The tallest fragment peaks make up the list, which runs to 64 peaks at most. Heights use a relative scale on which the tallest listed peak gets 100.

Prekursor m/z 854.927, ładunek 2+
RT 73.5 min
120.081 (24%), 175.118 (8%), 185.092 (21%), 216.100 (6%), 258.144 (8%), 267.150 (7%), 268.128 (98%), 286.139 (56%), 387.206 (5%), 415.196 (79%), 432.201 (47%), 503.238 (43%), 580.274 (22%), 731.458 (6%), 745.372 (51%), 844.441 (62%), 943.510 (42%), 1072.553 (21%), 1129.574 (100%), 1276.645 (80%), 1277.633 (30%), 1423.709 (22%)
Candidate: (ac)-AATFFGEVVK(gg)APC(cam)R
ID confidence: confident
Matched intensity: 94% | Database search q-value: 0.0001 | Precursor neutral mass: 1707.839 Da
Fragment matches:
- 175.118: y1
- 432.201: y3
- 503.238: y4
- 745.372: y5
- 844.441: y6
- 943.510: y7
- 1072.553: y8
- 1129.574: y9
- 1276.645: y10
- 1423.709: y11
- 185.092: b2
- 286.139: b3
- 580.274: b5
- 268.128: b3-H2O
- 415.196: b4-H2O
- 258.144: a3
- 120.081: Imm-F

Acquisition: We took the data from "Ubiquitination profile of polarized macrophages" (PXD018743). Sample organism: Mus musculus. The sample: material: macrophages; treatment: vehicle (PBS); extract: K-ε-GG ubiquitin remnant peptide enrichment. The peptides come from proteins digested with trypsin. Fragmentation by HCD; spectra measured on Q Exactive.